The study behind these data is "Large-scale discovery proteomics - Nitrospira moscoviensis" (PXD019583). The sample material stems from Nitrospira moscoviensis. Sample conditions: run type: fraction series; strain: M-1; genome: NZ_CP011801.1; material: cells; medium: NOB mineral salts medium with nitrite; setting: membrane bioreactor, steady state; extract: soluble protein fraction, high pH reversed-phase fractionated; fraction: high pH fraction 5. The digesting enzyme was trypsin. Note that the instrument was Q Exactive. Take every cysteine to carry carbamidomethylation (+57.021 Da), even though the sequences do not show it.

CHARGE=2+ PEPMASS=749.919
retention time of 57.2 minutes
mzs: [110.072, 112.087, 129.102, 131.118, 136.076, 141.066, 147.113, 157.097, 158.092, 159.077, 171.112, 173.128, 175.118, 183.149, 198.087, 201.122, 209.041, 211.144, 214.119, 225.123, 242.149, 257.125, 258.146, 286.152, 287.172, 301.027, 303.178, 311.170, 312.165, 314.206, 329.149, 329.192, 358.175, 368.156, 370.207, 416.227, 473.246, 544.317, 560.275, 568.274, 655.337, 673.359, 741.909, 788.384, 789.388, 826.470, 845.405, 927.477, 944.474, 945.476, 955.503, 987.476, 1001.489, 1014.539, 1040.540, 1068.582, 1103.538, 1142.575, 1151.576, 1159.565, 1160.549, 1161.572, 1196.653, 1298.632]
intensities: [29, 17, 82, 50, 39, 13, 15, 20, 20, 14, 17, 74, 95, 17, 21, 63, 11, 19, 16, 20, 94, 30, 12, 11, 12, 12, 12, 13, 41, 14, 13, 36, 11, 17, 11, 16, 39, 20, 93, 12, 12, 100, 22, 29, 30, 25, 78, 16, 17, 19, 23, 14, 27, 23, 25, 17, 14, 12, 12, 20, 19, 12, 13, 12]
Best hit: SLLQLRDELQQR, 99%
Modifications: none
Monoisotopic mass: 1497.8263 Da
Share of listed intensity explained: 33%
Cleavages seen: 8 of 11
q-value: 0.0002
Observed mass: 1497.823 Da
Order not fixed by the main ion series: S1-L2, Q4-L5, L9-Q10
Interpreted peaks: {"673.359": "y5", "175.118": "y1", "173.128": "a2", "201.122": "b2", "788.384": "y6", "1040.540": "y8-NH3", "826.470": "b7", "955.503": "b8", "158.092": "y1-NH3", "544.317": "y4", "945.476": "y7 isotope", "944.474": "y7", "112.087": "immonium R-NH3", "314.206": "b3", "1196.653": "b10", "303.178": "y2", "286.152": "y2-NH3"}
Probable second peptide in the scan: LQQGASGSSLGVGTGVGDISGSPGR/3 at m/z 748.71, with b2 242.149, y3 329.192, b3 370.207, y5 473.246, y6 560.275, y9 845.405, y11 1001.489, b13 1142.575, y13 1159.565